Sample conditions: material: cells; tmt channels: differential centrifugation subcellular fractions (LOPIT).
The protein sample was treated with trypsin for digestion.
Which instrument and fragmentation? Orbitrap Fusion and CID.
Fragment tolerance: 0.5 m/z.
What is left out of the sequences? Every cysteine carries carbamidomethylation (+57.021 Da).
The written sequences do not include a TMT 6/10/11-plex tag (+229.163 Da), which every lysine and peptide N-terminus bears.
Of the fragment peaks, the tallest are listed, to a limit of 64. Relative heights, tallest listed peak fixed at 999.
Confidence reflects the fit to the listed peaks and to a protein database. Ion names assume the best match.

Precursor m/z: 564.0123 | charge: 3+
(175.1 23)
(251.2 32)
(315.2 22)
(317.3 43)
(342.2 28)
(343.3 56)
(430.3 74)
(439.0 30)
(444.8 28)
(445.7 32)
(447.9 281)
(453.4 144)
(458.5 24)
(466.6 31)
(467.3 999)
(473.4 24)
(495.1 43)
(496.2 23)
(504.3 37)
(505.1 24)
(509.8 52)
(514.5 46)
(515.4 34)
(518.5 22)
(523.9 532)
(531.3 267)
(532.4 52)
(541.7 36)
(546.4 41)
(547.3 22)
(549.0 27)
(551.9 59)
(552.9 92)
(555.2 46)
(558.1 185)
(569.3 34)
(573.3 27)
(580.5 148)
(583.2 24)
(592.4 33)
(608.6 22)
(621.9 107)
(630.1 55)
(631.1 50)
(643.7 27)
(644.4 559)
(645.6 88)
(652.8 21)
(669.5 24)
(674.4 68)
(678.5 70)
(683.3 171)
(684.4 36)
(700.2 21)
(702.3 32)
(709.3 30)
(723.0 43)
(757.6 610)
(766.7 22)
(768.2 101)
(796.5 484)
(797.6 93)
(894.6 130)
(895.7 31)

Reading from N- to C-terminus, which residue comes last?
R (arginine).

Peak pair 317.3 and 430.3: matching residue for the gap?
It works out to 113.0, which fits leucine or isoleucine (L/I) (residue mass 113.1).

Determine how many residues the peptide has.
13 amino acid residues.

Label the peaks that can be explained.
y1 at 175.1; a1 at 315.2; y3 at 317.3; b1 at 343.3; y4 at 430.3; y8++ at 447.9; b6++ at 467.3; b7++ at 523.9; y5 at 531.3; y5 M+1 at 532.4; p-H2O+++ at 558.1; b3 at 569.3; b8++ at 580.5; b9-H2O++ at 621.9; y6 at 644.4; y12++ at 674.4; b4 at 683.3; b4 M+1 at 684.4; b11++ at 723.0; y7 at 757.6; b5 at 796.5; b5 M+1 at 797.6; y8 at 894.6; y8 M+1 at 895.7

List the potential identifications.
LPENIHLLTLAAR
Match probability: 0.99
Alternative assignments: none in contention

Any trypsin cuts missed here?
None were missed.

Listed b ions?
b1, b3, b4, b5, b6, b7, b8 and b11.

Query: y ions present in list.
y1, y3, y4, y5, y6, y7, y8 and y12.

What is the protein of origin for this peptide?
Lysosomal alpha-mannosidase (PAPYR_630, A0ABQ8UYI2), residues 885 to 897.